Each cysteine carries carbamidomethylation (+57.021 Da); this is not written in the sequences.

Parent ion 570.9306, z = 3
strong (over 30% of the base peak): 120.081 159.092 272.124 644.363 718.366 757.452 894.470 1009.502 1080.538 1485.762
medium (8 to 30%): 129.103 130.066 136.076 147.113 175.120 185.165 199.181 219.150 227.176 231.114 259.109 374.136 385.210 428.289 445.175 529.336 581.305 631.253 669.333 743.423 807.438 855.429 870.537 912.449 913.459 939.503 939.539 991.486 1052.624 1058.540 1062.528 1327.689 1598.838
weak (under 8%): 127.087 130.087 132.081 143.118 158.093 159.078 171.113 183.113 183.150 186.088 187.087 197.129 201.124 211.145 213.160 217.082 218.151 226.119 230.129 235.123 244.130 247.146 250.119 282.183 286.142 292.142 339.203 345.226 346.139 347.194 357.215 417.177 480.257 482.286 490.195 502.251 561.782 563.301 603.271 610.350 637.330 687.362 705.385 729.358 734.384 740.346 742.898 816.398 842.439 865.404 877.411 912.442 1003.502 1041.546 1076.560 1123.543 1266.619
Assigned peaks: 175.12 (y1), 480.26 (y4), 581.31 (y5), 718.37 (y6), 855.43 (y7), 912.44 (y8), 1009.50 (y9), 1080.54 (y10), 1266.62 (y11), 669.33 (y12^2+), 259.11 (b2), 374.14 (b3), 445.18 (b4), 631.25 (b5), 158.09 (y1-NH3), 563.30 (y5-H2O), 991.49 (y9-H2O), 1062.53 (y10-H2O), 231.11 (a2), 346.14 (a3), 417.18 (a4), 226.12 (int APG), 292.14 (int PGH), 120.08 (imm(F)), 159.09 (imm(W))
Peptide: (pyro)-QFDAWAPGHHTGTFR - secure
Elemental formula: C79H103N23O21 | Monoisotopic mass: 1709.7699 Da | Mass error: +0.0 ppm | Explained intensity: 40% | Bond coverage: 11 of 14 | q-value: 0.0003 | Order taken from the database: Q1-F2, G12-F14

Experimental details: The biological source of the sample is Enterobacter cloacae. Sample conditions: strain: ATCC 23355; material: cell lysate; extract: streptavidin enrichment of click-labelled proteins. Enzyme used for proteolysis: trypsin. Which instrument? Q Exactive Plus. The software merged each recognised isotope cluster into one peak at charge 1.